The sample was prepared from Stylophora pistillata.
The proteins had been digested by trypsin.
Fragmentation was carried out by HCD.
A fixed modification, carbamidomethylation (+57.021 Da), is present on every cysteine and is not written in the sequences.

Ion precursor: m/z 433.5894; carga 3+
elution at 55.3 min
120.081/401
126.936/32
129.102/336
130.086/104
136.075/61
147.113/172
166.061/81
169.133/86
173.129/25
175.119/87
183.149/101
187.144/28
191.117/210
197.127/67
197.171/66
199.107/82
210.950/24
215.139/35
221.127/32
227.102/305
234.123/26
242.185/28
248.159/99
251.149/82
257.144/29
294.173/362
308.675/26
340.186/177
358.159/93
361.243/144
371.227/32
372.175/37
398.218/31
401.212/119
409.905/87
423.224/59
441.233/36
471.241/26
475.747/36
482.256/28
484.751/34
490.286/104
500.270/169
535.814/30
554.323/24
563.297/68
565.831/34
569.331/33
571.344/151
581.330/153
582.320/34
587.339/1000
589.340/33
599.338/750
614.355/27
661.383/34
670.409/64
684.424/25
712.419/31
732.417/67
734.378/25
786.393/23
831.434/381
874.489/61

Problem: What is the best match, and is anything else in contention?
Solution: KLEEVIPELTK (confidence 99%)

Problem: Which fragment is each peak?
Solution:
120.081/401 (?)
126.936/32 (?)
129.102/336 (y1-H2O)
130.086/104 (y1-NH3)
136.075/61 (?)
147.113/172 (y1)
166.061/81 (?)
169.133/86 (?)
173.129/25 (?)
175.119/87 (?)
183.149/101 (?)
187.144/28 (int(LT-CO))
191.117/210 (?)
197.127/67 (int(LT-H2O))
197.171/66 (?)
199.107/82 (int(PE-CO))
210.950/24 (?)
215.139/35 (int(LT))
221.127/32 (?)
227.102/305 (int(PE))
234.123/26 (?)
242.185/28 (b2)
248.159/99 (y2)
251.149/82 (?)
257.144/29 (?)
294.173/362 (y5++)
308.675/26 (?)
340.186/177 (int(IPE))
358.159/93 (int(EEV))
361.243/144 (y3)
371.227/32 (b3)
372.175/37 (int(LEE))
398.218/31 (?)
401.212/119 (?)
409.905/87 (?)
423.224/59 (?)
441.233/36 (int(PELT))
471.241/26 (int(LEEV))
475.747/36 (?)
482.256/28 (b4-H2O)
484.751/34 (?)
490.286/104 (y4)
500.270/169 (b4)
535.814/30 (?)
554.323/24 (?)
563.297/68 (?)
565.831/34 (?)
569.331/33 (y5-H2O)
571.344/151 (a5)
581.330/153 (b5-H2O)
582.320/34 (?)
587.339/1000 (y5)
589.340/33 (?)
599.338/750 (b5)
614.355/27 (?)
661.383/34 (?)
670.409/64 (?)
684.424/25 (a6)
712.419/31 (b6)
732.417/67 (?)
734.378/25 (?)
786.393/23 (?)
831.434/381 (?)
874.489/61 (?)

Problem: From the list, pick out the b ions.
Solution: b2, b3, b4, b5 and b6.

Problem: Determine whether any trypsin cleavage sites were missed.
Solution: Yes; the enzyme missed 1, after K1.